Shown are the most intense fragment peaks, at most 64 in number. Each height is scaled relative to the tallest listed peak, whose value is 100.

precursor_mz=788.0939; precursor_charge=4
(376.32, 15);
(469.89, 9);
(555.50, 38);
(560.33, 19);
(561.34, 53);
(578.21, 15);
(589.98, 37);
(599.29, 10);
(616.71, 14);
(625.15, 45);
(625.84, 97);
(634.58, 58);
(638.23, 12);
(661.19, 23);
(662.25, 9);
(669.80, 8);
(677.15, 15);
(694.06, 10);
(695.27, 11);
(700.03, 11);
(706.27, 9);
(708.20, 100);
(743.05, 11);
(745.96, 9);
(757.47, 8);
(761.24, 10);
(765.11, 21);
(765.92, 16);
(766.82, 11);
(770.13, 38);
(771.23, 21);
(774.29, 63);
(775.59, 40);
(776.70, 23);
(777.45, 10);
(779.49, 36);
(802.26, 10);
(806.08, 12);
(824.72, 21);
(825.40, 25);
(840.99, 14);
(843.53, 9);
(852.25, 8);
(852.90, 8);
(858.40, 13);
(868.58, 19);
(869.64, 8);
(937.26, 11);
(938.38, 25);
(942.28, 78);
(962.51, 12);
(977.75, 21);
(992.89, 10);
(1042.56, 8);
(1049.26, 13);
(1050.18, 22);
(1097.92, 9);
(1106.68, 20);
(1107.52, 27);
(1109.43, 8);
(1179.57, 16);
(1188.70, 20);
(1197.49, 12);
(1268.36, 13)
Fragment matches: {"y16++": 942.28, "b5+": 774.29, "y8+": 938.38, "b4+": 661.19, "y17++": 977.75, "b18++ or y20++": 1106.68, "y21++": 1188.70, "y15++": 868.58, "y6+": 677.15, "y5+": 578.21, "y19++ or y9-NH3+": 1049.26, "b6+": 937.26, "b16++": 992.89, "b4+ M+1": 662.25, "b8+": 1109.43, "b17++": 1042.56}
Peptide: [TMT6plex]-ETSNIYDGSAFC[Carbamidomethyl]ADMAVQNFVGDAC[Carbamidomethyl]R and a sodium ion in place of a proton (+21.982 Da), position not fixed by the fragments
Match confidence: 40%
Lower-ranked matches: other, 60%

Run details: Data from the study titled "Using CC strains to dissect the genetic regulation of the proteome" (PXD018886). The biological material was derived from Mus musculus. Liver proteomes from male and female mice of 58 Collaborative Cross inbred strains were profiled to study genetic and sex regulation of protein abundance and map protein QTLs. Samples were multiplexed in twelve TMT11plex sets with a pooled reference channel, each fractionated before LC-MS/MS. Sample details: material: liver; strain: Collaborative Cross inbred strains (mixed); mixed: 10 Collaborative Cross mice of both sexes plus pooled reference channel. Protease used: trypsin. Instrument: Orbitrap Fusion Lumos, CID. Expect fragment mass errors of up to 0.5 m/z.